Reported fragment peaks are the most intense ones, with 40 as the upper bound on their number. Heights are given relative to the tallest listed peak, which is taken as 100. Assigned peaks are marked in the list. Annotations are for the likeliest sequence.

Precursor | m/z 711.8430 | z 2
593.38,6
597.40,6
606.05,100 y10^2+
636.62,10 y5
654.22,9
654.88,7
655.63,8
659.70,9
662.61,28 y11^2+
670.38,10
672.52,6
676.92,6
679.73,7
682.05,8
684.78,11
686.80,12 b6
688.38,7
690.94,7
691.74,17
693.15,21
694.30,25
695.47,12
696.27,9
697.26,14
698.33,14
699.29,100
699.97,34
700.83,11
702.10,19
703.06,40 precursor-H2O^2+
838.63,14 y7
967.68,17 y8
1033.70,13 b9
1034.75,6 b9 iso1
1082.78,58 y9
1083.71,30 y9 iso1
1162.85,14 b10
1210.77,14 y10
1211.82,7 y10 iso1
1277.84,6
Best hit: VLKDETTMDENK, firm
Calculated monoisotopic mass: 1421.6708 Da
Precursor mass error: +0.4 ppm
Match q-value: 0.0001
Order not fixed by the main ion series: M8-D9, N11-K12

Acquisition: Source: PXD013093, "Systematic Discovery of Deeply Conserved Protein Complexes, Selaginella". Species sampled: Selaginella moellendorffii. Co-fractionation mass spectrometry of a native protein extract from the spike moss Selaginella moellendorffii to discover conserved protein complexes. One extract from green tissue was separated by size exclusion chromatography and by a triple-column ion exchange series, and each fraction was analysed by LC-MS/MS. Recorded for this sample: run type: fraction series; material: green tissue; extract: native protein extract, size exclusion chromatography; fraction: SEC fraction 20. Proteolysis: trypsin. The instrument was Orbitrap Fusion Lumos. Expect fragment mass errors of up to 0.5 m/z.